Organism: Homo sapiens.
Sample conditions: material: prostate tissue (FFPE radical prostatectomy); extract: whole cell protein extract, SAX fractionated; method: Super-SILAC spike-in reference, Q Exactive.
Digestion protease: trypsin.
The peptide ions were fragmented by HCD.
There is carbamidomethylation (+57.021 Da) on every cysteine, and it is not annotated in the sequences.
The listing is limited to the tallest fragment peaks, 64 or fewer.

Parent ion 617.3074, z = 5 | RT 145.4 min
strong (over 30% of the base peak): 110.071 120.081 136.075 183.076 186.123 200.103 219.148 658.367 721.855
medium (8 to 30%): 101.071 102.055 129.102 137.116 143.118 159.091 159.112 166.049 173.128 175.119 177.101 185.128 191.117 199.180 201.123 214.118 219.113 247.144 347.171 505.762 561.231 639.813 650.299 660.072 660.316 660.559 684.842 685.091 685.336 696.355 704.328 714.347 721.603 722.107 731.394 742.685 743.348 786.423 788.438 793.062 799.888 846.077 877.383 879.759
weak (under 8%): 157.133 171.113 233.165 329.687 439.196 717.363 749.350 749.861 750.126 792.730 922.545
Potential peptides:
1) AQFVTCGQDKLVHLWSSDSHQPLWSR (strong)
Modifications: only the fixed ones
Elemental formula: C137H204N40O40S
Precursor mass error: +4.1 ppm
Backbone bonds with an ion: 11 of 25
Taxon: Homo sapiens
Stretches of unproven order: A1-Q2, G7-H13, W15-D18, S19-H20, P22-S25
Annotation:
F immonium 120.081
b2 200.103
y5 658.367
int. FV-CO 219.148
b2-NH3 183.076
H immonium 110.071
Q immonium 101.071
y12(2+) 743.348
int. FV 247.144
y22(3+) 879.759
W immonium 159.091
int. VT 201.123
int. VT-CO 173.128
y8(2+) 505.762
y6 786.423
y20(3+) 13C 793.062
b3 347.171
y13(2+) 799.888
y1 175.119
y21(3+) 846.077
y5(2+) 329.687
y20(3+) 792.730